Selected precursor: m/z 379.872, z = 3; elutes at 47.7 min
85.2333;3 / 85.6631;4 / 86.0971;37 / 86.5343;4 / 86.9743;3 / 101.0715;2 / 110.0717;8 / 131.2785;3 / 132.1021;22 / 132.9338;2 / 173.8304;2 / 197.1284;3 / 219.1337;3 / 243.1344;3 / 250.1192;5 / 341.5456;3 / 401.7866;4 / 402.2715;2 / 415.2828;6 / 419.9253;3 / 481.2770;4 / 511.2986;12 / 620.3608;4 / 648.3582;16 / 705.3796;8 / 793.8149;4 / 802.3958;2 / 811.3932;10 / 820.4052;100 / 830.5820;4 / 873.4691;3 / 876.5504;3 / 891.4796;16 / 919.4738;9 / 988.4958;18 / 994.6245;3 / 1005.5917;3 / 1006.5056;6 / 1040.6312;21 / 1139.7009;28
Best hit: RPSGLHGDVSL
Conf.: high
Alternative assignments: none close
Mods: none
Explained intensity: 66%
Organism: Homo sapiens
Fragment assignments: 132.1021 [y1] | 219.1337 [y2] | 511.2986 [b5] | 648.3582 [b6] | 705.3796 [b7] | 820.4052 [b8] | 919.4738 [b9] | 1006.5056 [b10] | 802.3958 [b8-H2O] | 988.4958 [b10-H2O] | 620.3608 [a6] | 891.4796 [a9] | 86.0971 [imm(L/I)] | 110.0717 [imm(H)]

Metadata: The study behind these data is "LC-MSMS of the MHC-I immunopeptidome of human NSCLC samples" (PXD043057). The analysed material came from Homo sapiens. The sample: material: lung tumor tissue; clinical group: non-small cell lung carcinoma; extract: MHC class I immunoprecipitation (W6/32), eluted peptides. The peptides under study were measured in the absence of a protease digestion step. The instrument was orbitrap.